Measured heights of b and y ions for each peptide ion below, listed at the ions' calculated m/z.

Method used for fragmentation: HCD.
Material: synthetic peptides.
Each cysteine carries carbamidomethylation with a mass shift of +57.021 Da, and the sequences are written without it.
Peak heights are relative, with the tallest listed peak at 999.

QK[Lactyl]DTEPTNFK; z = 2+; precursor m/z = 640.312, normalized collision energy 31
147.113 <375> y1+
294.181 <328> y2+
329.182 <155> b2+
368.187 <26> y6++
408.224 <182> y3+
444.209 <50> b3+
509.272 <110> y4+
545.257 <10> b4+
606.325 <999> y5+
674.299 <60> b5+
735.367 <124> y6+
771.352 <40> b6+
836.415 <239> y7+
872.400 <11> b7+
951.442 <484> y8+
1151.558 <70> y9+

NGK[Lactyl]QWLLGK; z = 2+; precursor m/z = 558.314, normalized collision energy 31
147.113 <383> y1+
172.072 <135> b2+
204.134 <999> y2+
317.218 <607> y3+
343.666 <5> b5++
372.188 <416> b3+
372.724 <4> y6++
430.302 <253> y4+
456.751 <6> b7++
472.782 <81> y7++
500.246 <51> b4+
501.293 <23> y8++
616.382 <299> y5+
686.326 <58> b5+
744.440 <386> y6+
799.410 <34> b6+
912.494 <26> b7+
944.556 <102> y7+
1001.578 <100> y8+

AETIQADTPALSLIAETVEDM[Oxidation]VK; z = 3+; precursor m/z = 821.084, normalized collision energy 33
147.113 <252> y1+
201.087 <381> b2+
246.181 <82> y2+
302.135 <583> b3+
393.217 <198> y3+
415.219 <105> b4+
508.244 <313> y4+
614.314 <120> b6+
637.286 <372> y5+
729.341 <178> b7+
736.355 <319> y6+
830.389 <381> b8+
837.402 <532> y7+
966.445 <516> y8+
998.479 <242> b10+
1037.482 <999> y9+
1150.566 <343> y10+
1198.595 <141> b12+
1350.682 <110> y12+

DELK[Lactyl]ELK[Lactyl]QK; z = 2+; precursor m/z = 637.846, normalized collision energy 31
147.113 <548> y1+
245.077 <999> b2+
275.171 <207> y2+
358.161 <175> b3+
475.287 <237> y3+
515.811 <170> y7++
558.277 <125> b4+
580.332 <102> y8++
588.372 <352> y4+
687.320 <60> b5+
717.414 <749> y5+
917.530 <631> y6+
1000.520 <11> b7+
1030.614 <122> y7+

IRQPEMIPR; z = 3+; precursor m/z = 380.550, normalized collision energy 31
136.589 <43> y2++
175.119 <511> y1+
193.132 <30> y3++
199.629 <86> b3++
248.156 <30> b4++
258.652 <11> y4++
270.192 <208> b2+
272.172 <999> y2+
312.677 <195> b5++
378.197 <29> b6++
385.256 <363> y3+
398.251 <807> b3+
483.265 <124> b8++
495.304 <11> b4+
513.779 <261> y8++
516.296 <875> y4+
624.346 <392> b5+
645.339 <91> y5+
742.392 <17> y6+
755.387 <249> b6+
870.450 <7> y7+

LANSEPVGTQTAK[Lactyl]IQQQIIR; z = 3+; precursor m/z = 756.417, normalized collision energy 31
175.119 <975> y1+
185.128 <267> b2+
265.176 <10> y4++
288.203 <406> y2+
299.171 <165> b3+
329.206 <28> y5++
386.203 <87> b4+
393.235 <8> y6++
401.287 <234> y3+
449.777 <64> y7++
515.246 <288> b5+
529.346 <222> y4+
549.835 <24> y8++
635.878 <18> y10++
657.404 <489> y5+
685.352 <99> b13++
711.367 <143> b7+
750.431 <70> y12++
785.463 <999> y6+
869.436 <59> b9+
877.002 <196> y15++
898.547 <766> y7+
990.523 <9> b18++
997.495 <52> b10+
1047.066 <15> b19++
1098.543 <26> b11+
1098.663 <396> y8+
1169.580 <78> b12+
1169.700 <157> y9+
1270.748 <235> y10+
1369.696 <74> b13+
1398.806 <34> y11+
1482.780 <12> b14+
1556.875 <21> y13+
1752.997 <4> y15+

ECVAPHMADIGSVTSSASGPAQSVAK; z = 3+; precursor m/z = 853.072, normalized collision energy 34
147.113 <414> y1+
218.150 <419> y2+
290.081 <286> b2+
389.149 <154> b3+
404.250 <355> y4+
460.186 <140> b4+
700.399 <600> y7+
717.365 <339> y16++
757.420 <916> y8+
844.452 <999> y9+
915.489 <598> y10+
1002.521 <470> y11+
1011.402 <231> b9+
1089.553 <606> y12+
1124.486 <224> b10+
1181.508 <247> b11+
1190.601 <471> y13+
1268.540 <384> b12+
1367.608 <221> b13+

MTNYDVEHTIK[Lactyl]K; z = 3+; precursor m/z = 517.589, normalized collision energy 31
147.113 <618> y1+
233.095 <679> b2+
281.184 <6> y4++
347.138 <39> b3+
347.229 <801> y2+
349.713 <188> y5++
414.235 <75> y6++
460.313 <241> y3+
463.769 <354> y7++
510.202 <14> b4+
521.282 <434> y8++
561.361 <490> y4+
602.769 <9> b10++
602.814 <581> y9++
625.229 <4> b5+
659.836 <999> y10++
698.420 <532> y5+
710.359 <778> y11++
827.462 <423> y6+
926.531 <315> y7+
1041.557 <544> y8+
1204.621 <174> y9+
1318.664 <5> y10+

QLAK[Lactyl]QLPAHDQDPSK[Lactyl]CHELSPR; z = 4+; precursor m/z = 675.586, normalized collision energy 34
175.119 <788> y1+
242.150 <501> b2+
272.172 <374> y2+
313.187 <519> b3+
359.204 <451> y3+
369.698 <294> y6++
472.288 <860> y4+
513.303 <190> b4+
601.330 <999> y5+
738.389 <854> y6+
743.352 <820> b18+++
1114.524 <209> b18++

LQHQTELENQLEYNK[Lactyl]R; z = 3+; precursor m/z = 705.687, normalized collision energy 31
175.119 <196> y1+
242.150 <82> b2+
245.143 <10> y3++
254.137 <1> b4++
304.661 <13> b5++
326.674 <32> y4++
369.182 <25> b6++
375.235 <109> y2+
379.209 <123> b3+
391.196 <2> y5++
425.725 <57> b7++
447.738 <34> y6++
489.278 <300> y3+
507.267 <113> b4+
547.267 <200> b9++
608.315 <90> b5+
611.297 <83> b10++
633.310 <21> y9++
652.341 <701> y4+
667.839 <13> b11++
732.360 <10> b12++
737.358 <215> b6+
754.373 <1> y11++
781.384 <999> y5+
850.442 <182> b7+
894.468 <592> y6+
937.456 <3> y14++
979.484 <248> b8+
1022.527 <53> y7+
1093.527 <88> b9+
1136.569 <47> y8+
1221.586 <36> b10+
1265.612 <19> y9+
1334.670 <1> b11+
1378.696 <3> y10+

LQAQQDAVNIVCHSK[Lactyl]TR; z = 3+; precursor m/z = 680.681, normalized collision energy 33
175.119 <174> y1+
242.150 <999> b2+
276.167 <104> y2+
313.187 <248> b3+
350.690 <67> y5++
441.246 <46> b4+
476.283 <112> y3+
563.315 <343> y4+
569.304 <13> b5+
684.331 <33> b6+
700.374 <491> y5+
755.368 <51> b7+
854.437 <22> b8+
882.939 <22> b15++
968.480 <39> b9+

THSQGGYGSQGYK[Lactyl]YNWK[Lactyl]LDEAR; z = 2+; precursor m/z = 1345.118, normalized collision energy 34
175.119 <394> y1+
239.114 <999> b2+
246.156 <290> y2+
375.199 <278> y3+
454.204 <254> b4+
490.226 <215> y4+
803.426 <300> y6+
989.505 <305> y7+
1103.548 <321> y8+
1266.611 <245> y9+
1466.727 <209> y10+
1686.812 <333> y12+

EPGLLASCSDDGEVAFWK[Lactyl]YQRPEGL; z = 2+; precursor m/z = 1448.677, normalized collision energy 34
397.208 <260> b4+
571.320 <484> y5+
699.378 <339> y6+
862.442 <927> y7+
1062.558 <874> y8+
1248.637 <999> y9+
1395.706 <531> y10+
1466.743 <686> y11+
1565.811 <307> y12+
1751.875 <399> y14+

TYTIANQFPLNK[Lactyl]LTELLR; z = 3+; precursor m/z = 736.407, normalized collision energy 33
175.119 <207> y1+
265.118 <254> b2+
288.203 <96> y2+
366.166 <194> b3+
401.287 <175> y3+
479.250 <41> b4+
530.330 <217> y4+
550.287 <56> b5+
631.377 <720> y5+
634.882 <250> y10++
664.330 <40> b6+
708.417 <58> y11++
744.461 <628> y6+
792.389 <105> b7+
939.457 <82> b8+
944.578 <253> y7+
1058.620 <509> y8+
1171.704 <195> y9+
1268.757 <999> y10+
1415.826 <120> y11+